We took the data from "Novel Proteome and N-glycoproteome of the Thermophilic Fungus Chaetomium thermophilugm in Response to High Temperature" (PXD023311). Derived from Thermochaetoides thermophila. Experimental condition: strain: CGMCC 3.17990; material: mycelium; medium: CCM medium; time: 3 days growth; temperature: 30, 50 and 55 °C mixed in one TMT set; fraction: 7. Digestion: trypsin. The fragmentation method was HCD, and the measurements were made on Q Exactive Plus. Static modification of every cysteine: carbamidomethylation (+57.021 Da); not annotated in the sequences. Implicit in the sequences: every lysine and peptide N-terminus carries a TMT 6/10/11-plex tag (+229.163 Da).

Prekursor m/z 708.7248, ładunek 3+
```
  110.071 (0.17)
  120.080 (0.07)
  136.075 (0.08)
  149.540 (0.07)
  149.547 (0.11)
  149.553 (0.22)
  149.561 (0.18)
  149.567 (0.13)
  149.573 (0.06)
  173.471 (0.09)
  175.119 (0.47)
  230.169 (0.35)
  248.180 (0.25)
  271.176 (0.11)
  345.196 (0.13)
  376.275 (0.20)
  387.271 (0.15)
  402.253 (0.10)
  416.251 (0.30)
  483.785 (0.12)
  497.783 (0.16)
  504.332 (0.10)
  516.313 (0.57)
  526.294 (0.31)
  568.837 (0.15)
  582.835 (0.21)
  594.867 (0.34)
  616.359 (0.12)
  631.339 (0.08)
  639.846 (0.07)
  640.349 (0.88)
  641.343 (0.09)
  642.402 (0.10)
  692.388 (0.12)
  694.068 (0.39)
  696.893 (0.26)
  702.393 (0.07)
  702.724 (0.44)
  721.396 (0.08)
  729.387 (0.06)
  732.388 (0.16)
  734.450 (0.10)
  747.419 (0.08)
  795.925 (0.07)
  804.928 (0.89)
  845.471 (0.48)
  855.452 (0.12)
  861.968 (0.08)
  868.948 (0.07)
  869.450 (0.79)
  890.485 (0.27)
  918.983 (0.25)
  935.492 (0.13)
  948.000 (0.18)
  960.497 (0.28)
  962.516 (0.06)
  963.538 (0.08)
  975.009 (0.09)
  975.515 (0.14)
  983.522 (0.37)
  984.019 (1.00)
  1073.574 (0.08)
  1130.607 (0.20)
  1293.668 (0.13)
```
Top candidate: DKEYGIDLTDEVIR
Probability correct: 99%
PTMs: only the fixed ones; Formula: C88[13C]8H156N20[15N]2O31; Explained intensity: 58%; Bonds covered: 12 of 13; Source protein: NAD(P) transhydrogenase, mitochondrial (CTHT_0027680, G0S774); Species: Chaetomium thermophilum
What each peak is:
mz,ion
136.08,immonium Y
175.12,y1
230.17,whole tag
271.18,y2-NH3
345.20,b1
387.27,y3
416.25,b3²⁺
497.78,b4²⁺
516.31,y4
526.29,b5²⁺
582.84,b6²⁺
631.34,y5
640.35,b7²⁺
696.89,b8²⁺
702.72,p-H2O³⁺
732.39,y6
747.42,b9²⁺
795.93,b10-H2O²⁺
804.93,b10²⁺
845.47,y7
869.45,b11²⁺
890.49,y13²⁺
918.98,b12²⁺
960.50,y8
1073.57,y9
1130.61,y10
1293.67,y11